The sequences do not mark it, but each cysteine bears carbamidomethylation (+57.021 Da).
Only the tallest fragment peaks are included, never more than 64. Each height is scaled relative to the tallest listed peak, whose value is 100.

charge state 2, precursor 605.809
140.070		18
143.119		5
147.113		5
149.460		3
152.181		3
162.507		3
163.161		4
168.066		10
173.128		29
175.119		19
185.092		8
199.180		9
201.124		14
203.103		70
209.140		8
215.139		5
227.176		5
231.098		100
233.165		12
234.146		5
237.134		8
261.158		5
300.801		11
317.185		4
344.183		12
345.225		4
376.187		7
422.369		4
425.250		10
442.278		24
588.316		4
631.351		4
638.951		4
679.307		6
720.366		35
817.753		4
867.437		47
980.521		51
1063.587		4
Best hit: TELFDYPGIR
Confidence in the match: almost certain
Lower-ranked matches: none found
Monoisotopic mass: 1209.6030 Da
Source protein: Dehydrogenase/reductase SDR family member 7-like (LOC120093108, M0R4N4)
Fragment assignments:
140.070		18 <unknown>
143.119		5 <unknown>
147.113		5 <unknown>
149.460		3 <unknown>
152.181		3 <unknown>
162.507		3 <unknown>
163.161		4 <unknown>
168.066		10 <unknown>
173.128		29 <unknown>
175.119		19 <y1>
185.092		8 <unknown>
199.180		9 <unknown>
201.124		14 <unknown>
203.103		70 <a2>
209.140		8 <unknown>
215.139		5 <unknown>
227.176		5 <unknown>
231.098		100 <b2>
233.165		12 <int. LF-CO>
234.146		5 <unknown>
237.134		8 <unknown>
261.158		5 <int. LF>
300.801		11 <unknown>
317.185		4 <unknown>
344.183		12 <b3>
345.225		4 <y3>
376.187		7 <int. LFD>
422.369		4 <unknown>
425.250		10 <y4-NH3>
442.278		24 <y4>
588.316		4 <y5-NH3>
631.351		4 <unknown>
638.951		4 <unknown>
679.307		6 <unknown>
720.366		35 <y6>
817.753		4 <unknown>
867.437		47 <y7>
980.521		51 <y8>
1063.587		4 <unknown>

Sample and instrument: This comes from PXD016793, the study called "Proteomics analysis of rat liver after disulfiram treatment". The sample derives from Rattus norvegicus. Experimental condition: strain: Sprague-Dawley; material: liver; treatment: none (standard diet alone); dose: 0 mg/kg body weight; medium: standard diet; time: 12 weeks. Peptides were generated by digestion with trypsin. Mass spectrometer Q Exactive, fragmentation HCD.